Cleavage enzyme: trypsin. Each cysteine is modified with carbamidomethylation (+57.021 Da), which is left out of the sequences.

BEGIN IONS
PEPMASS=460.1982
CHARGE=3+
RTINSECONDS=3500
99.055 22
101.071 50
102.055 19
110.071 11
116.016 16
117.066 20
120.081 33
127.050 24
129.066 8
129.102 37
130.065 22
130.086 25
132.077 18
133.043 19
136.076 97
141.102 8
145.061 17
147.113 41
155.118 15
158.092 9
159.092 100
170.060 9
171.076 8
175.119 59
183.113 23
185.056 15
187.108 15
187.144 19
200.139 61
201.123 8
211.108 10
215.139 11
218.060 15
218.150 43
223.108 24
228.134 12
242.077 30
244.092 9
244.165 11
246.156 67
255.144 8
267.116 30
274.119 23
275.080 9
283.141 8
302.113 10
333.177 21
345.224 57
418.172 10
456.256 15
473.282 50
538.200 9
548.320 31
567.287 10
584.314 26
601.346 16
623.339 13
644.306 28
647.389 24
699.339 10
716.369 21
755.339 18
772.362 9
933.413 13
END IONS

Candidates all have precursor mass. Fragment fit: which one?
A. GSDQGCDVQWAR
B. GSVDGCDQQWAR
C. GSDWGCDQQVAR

C

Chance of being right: 99%
Assigned peaks: 101.071 imm. Q, 117.066 a2, 127.050 b2-H2O, 133.043 imm. C(cam), 145.061 b2, 158.092 y1-NH3, 159.092 imm. W, 175.119 y1, 242.077 b3-H2O, 246.156 y2, 345.224 y3, 456.256 y4-NH3, 473.282 y4, 584.314 y5-NH3, 601.346 y5, 699.339 y6-NH3, 716.369 y6, 933.413 y8